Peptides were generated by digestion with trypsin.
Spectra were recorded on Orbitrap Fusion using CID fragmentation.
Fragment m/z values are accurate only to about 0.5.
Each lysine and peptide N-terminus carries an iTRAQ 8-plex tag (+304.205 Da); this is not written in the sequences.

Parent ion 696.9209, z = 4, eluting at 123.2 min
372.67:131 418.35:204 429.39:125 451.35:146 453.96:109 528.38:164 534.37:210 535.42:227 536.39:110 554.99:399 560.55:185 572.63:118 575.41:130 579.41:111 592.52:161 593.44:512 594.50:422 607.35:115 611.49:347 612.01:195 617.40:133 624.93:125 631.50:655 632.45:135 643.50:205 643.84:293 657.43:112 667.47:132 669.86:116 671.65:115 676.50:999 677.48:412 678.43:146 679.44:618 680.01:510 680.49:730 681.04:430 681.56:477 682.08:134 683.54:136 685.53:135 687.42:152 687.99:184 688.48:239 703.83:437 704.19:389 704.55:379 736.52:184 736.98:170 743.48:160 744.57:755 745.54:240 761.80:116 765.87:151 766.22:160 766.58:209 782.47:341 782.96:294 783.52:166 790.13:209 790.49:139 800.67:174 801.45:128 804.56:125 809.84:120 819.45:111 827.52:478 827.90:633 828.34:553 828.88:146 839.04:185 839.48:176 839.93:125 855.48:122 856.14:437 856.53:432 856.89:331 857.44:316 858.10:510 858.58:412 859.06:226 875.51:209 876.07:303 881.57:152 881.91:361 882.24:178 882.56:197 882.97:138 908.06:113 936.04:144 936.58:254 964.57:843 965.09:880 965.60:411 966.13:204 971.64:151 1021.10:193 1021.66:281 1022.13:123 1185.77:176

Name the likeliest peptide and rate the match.
LAAAILGGVDQIHIKPGAK
Confidence in the match: 0.99

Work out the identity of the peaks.
418.35 [b1] | 451.35 [y1] | 560.55 [b3] | 579.41 [y3] | 593.44 [b10^2] | 631.50 [b4] | 632.45 [b4 iso1] | 657.43 [b11^2] | 676.50 [y4] | 677.48 [y4 iso1] | 744.57 [b5] | 745.54 [b5 iso1] | 782.47 [b13^2] | 800.67 [y9^2] | 839.04 [b14^2] | 858.10 [y10^2] | 936.04 [y12^2] | 964.57 [y13^2] | 971.64 [b8] | 1021.10 [y14^2] | 1185.77 [b10]

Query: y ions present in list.
y1, y3, y4, y9, y10, y12, y13 and y14.